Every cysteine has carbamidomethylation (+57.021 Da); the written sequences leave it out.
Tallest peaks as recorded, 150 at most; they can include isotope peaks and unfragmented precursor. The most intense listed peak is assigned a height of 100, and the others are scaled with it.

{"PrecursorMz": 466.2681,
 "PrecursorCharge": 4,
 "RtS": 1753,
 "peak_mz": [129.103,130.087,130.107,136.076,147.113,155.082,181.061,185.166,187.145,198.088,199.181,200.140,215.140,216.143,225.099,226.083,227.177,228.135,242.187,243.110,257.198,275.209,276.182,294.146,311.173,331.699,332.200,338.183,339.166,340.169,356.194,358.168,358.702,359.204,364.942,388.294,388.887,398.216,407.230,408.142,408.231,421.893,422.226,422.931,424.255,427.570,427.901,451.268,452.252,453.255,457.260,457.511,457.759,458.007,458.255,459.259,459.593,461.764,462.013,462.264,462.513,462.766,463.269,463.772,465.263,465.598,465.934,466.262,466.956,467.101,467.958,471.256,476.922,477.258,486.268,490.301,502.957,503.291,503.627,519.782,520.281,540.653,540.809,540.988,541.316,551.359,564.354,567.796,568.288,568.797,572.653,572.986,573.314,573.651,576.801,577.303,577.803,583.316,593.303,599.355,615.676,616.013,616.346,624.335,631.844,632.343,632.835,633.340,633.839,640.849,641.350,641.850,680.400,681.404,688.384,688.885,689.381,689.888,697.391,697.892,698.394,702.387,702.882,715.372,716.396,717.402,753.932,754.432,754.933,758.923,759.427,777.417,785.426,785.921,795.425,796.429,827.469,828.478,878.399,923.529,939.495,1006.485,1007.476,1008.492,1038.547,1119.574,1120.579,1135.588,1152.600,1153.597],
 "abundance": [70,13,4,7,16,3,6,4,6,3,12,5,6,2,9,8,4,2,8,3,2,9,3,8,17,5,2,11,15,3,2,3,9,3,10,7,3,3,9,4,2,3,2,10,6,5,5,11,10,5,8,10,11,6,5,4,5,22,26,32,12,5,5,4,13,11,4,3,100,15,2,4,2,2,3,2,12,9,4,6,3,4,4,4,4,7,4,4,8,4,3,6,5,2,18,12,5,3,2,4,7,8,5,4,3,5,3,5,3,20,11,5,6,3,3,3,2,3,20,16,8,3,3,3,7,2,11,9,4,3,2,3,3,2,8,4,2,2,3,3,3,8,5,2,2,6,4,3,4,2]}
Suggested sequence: QNIILKNDKDEYLKK
Reliability: secure, 99%
Runners-up: none
Modified residues: none
Explained intensity: 59%
Cleavages seen: 13 of 14
Source protein: Cilia- and flagella-associated protein 47 (CFAP47, Q6ZTR5)
Location: 1433-1447
Species: Homo sapiens
Order not shown by the fragments: Q1-N2
Identified fragments: 129.103 y1-18 | 462.264 y7^2 | 462.013 prec-17^4 | 461.764 prec-18^4 | 697.391 y11^2 | 640.849 y10^2 | 576.801 y9^2 | 697.892 y11^2 iso1 | 147.113 y1 | 339.166 b3-17 | 130.087 y1-17 | 199.181 II-28 internal | 502.957 y12^3 | 577.303 y9^2 iso1 | 753.932 y12^2 | 641.350 y10^2 iso1 | 338.183 b3-18 | 451.268 b4-18 | 452.252 b4-17 | 503.291 y12^3 iso1 | 754.432 y12^2 iso1 | 225.099 b2-18 | 275.209 y2 | 242.187 LK internal | 795.425 y6 | 226.083 b2-17 | 568.288 y9-17^2 | 698.394 y11^2 iso2 | 551.359 y4 | 388.294 y3 | 136.076 Imm-Y | 572.986 b14^3 iso1 | 680.400 y5 | 519.782 y8^2 | 200.140 NI-28 internal | 641.850 y10^2 iso2 | 462.766 y7^2 iso1 | 632.343 y10-17^2 | 331.699 y5-18^2 | 463.269 y7^2 iso2 | 577.803 y9^2 iso2 | 427.901 y10^3 iso1 | 453.255 b4-17 iso1 | 427.570 y10^3 | 1152.600 y9 | 796.429 y6 iso1 | 540.653 y13^3 | 564.354 b5-18 | 503.627 y12^3 iso2 | 471.256 LKND internal | 463.772 y7^2 iso3 | 130.107 y1-18 iso1 | 567.796 y9-18^2 | 754.933 y12^2 iso2 | 227.177 II internal | 408.142 DEY internal | 540.988 y13^3 iso1 | 486.268 KNDK internal | 398.216 y6^2 | 572.653 b14^3 | 583.316 b10-17^2 | 688.885 y11-17^2 | 631.844 y10-18^2 | 243.110 b2 | 689.888 y11-17^2 iso2 | 276.182 y4^2 | 923.529 y7 | 681.404 y5 iso1 | 520.281 y8^2 iso1 | 688.384 y11-18^2 | 777.417 y6-18 | 785.426 b13-18^2 | 340.169 b3-17 iso1 | 689.381 y11-17^2 iso1 | 785.921 b13-18^2 iso1 | 257.198 y2-18 | 1038.547 y8 | 332.200 y5-18^2 iso1 | 1153.597 y9 iso1 | 356.194 b3 | 228.135 NI internal

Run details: Sample from Homo sapiens. Cleaved with trypsin. Fragmentation was carried out by HCD.